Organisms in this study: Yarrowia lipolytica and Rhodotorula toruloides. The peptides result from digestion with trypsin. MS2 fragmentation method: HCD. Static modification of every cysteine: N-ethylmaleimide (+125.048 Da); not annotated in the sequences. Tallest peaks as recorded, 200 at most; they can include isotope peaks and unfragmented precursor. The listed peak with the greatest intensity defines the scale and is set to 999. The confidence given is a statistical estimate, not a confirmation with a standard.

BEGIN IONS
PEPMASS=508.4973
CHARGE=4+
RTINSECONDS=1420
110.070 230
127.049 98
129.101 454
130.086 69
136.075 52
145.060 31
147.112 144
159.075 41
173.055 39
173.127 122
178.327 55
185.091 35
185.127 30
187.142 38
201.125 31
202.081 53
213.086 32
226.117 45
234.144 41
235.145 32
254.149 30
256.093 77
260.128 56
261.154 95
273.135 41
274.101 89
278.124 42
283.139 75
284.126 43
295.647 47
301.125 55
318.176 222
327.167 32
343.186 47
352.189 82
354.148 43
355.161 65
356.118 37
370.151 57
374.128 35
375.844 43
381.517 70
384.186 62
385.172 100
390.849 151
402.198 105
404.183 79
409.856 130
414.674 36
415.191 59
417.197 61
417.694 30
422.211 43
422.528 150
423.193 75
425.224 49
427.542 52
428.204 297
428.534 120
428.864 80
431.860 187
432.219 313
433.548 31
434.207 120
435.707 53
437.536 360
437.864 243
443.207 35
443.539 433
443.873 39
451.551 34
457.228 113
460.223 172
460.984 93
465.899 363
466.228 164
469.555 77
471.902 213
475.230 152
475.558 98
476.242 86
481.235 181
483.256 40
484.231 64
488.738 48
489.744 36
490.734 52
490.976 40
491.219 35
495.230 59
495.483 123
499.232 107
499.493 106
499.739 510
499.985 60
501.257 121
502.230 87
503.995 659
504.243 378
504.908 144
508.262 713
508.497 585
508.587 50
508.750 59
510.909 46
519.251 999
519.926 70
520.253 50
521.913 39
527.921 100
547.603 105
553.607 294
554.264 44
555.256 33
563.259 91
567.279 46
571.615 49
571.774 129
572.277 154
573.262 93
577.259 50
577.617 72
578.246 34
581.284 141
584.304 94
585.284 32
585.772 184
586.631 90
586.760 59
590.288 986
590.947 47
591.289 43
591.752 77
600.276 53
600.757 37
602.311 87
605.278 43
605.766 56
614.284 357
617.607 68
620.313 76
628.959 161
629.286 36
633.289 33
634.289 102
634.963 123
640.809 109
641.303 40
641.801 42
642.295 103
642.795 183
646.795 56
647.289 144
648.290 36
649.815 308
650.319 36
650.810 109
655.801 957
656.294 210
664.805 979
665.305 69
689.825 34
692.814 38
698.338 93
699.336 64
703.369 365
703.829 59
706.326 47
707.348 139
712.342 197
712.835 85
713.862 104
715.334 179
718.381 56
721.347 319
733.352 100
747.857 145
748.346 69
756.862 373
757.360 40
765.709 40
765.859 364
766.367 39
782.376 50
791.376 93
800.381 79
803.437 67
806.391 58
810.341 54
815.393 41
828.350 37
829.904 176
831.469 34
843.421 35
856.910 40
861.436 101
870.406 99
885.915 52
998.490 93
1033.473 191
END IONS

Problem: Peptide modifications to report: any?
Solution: The answer is no.

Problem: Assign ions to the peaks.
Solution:
147.112 y1
261.154 y2
318.176 y3
432.219 y4
519.251 y5
260.128 y5^2
590.288 y6
295.647 y6^2
703.369 y7
352.189 y7^2
861.436 y9
998.490 y10
581.284 y11^2
649.815 y12^2
433.548 y12^3
715.334 y13^2
765.859 y14^2
510.909 y14^3
815.393 y15^2
577.617 y16^3
634.963 y18^3
402.198 b4
602.311 b6
733.352 b7
870.406 b8
435.707 b8^2
1033.473 b9
585.772 b10^2
390.849 b10^3
614.284 b11^2
409.856 b11^3
664.805 b12^2
443.539 b12^3
721.347 b13^2
481.235 b13^3
756.862 b14^2
504.908 b14^3
800.381 b15^2
885.915 b17^2
590.947 b17^3
628.959 b18^3
129.101 y1-H2O
130.086 y1-NH3
415.191 y4-NH3
502.230 y5-NH3
572.277 y6-H2O
573.262 y6-NH3
343.186 y7-H2O^2
843.421 y9-H2O
640.809 y12-H2O^2
641.303 y12-NH3^2
706.326 y13-H2O^2
806.391 y15-H2O^2
856.910 y16-H2O^2
283.139 b3-H2O
284.126 b3-NH3
384.186 b4-H2O
385.172 b4-NH3
483.256 b5-H2O
584.304 b6-H2O
585.284 b6-NH3
577.259 b10-NH3^2
605.278 b11-H2O^2
605.766 b11-NH3^2
655.801 b12-H2O^2
656.294 b12-NH3^2
712.342 b13-H2O^2
747.857 b14-H2O^2
748.346 b14-NH3^2
791.376 b15-H2O^2
503.995 parent-H2O^4
504.243 parent-NH3^4
508.497 parent^4
145.060 internal-GD-CO
159.075 internal-GT
173.055 internal-GD
173.127 internal-TV-CO
185.127 internal-LA
201.125 internal-TV
202.081 internal-SN
256.093 internal-GDT-H2O
274.101 internal-GDT
370.151 internal-TMH
417.197 internal-DTVT
110.070 H immonium
136.075 Y immonium
443.873 b12^3 isotope
508.750 parent^4 isotope
520.253 y5 isotope
591.289 y6 isotope
641.801 y12-NH3^2 isotope
650.319 y12^2 isotope
665.305 b12^2 isotope
757.360 b14^2 isotope
766.367 y14^2 isotope

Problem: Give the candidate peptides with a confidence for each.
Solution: KGDTVTMHYHGTLASNGNK (very high, 99%)

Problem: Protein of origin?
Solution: peptidylprolyl isomerase (AAT19DRAFT_13362, A0A061B4V9, Rhodotorula toruloides), residues 19 to 37; the same sequence is also encoded elsewhere (other genes: 1).